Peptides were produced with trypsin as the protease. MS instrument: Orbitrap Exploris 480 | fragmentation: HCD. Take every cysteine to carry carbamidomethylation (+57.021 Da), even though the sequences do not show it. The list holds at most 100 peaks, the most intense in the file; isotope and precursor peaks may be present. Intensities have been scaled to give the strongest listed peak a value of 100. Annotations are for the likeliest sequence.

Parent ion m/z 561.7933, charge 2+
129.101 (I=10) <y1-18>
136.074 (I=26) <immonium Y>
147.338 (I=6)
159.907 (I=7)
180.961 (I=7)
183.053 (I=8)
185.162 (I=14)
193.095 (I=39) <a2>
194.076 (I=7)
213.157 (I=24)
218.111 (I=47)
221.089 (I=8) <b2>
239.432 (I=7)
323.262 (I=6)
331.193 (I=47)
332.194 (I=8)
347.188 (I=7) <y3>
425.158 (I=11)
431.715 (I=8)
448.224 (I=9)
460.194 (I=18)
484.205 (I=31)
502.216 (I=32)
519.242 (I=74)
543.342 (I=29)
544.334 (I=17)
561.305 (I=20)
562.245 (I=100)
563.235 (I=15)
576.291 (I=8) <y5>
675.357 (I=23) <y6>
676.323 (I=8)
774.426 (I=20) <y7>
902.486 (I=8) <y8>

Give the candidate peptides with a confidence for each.
GYQVVQTAEK - high